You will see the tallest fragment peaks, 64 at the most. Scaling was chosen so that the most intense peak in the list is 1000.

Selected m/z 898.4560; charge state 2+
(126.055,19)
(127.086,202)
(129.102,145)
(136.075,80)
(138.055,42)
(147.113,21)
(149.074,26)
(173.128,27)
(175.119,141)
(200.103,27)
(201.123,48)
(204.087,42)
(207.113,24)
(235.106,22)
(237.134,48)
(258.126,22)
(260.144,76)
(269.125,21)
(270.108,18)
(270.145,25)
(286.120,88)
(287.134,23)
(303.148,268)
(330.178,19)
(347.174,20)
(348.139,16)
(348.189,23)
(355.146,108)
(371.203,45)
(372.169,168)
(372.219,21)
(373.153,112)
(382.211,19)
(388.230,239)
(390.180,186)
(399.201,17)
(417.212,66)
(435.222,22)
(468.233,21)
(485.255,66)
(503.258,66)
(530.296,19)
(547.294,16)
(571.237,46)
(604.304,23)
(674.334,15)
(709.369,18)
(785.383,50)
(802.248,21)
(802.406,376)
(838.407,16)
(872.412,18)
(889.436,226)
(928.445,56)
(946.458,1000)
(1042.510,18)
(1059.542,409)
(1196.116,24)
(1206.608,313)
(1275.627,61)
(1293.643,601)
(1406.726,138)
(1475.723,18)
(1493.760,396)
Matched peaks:
- y1+ +R, 175.119
- y3+ +NV, 388.230
- y5+ +TD, 604.304
- y7+ +PT, 802.406
- y8+ +S, 889.436
- y9+ +G, 946.458
- y10+ +I, 1059.542
- y11+ +F, 1206.608
- y13+ +IS, 1406.726
- y14+ +S, 1493.760
- b2+ +MK[Carbamyl], 303.148
- b3+ +S, 390.180
- b12+, 1293.643
- y3-NH3+, 371.203
- y7-NH3+, 785.383
- y8-NH3+, 872.412
- y9-H2O+, 928.445
- y10-NH3+, 1042.510
- b2-NH3+, 286.120
- b3-H2O+, 372.169
- b3-NH3+, 373.153
- b4-H2O+, 485.255
- SI-CO internal, 173.128
- SI internal, 201.123
- SF-CO internal, 207.113
- SF internal, 235.106
- ISF-H2O internal, 330.178
- ISF internal, 348.189
- SISF internal, 435.222
Proposed peptide: MK[Carbamyl]SISFIGSPTTDNVR
How sure: probable, 90%
Chemical formula: C76H126N22O26S
Matched intensity: 78%
Protein match: Reelin (DPMN_004902, A0A9D4RW06)
Position in protein: 1012-1027
Taxon: Dreissena polymorpha
Measured neutral mass: 1794.897 Da

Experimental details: The sample analysed here came from Dreissena polymorpha. Proteins were subjected to digestion with trypsin. Instrument: Q Exactive HF.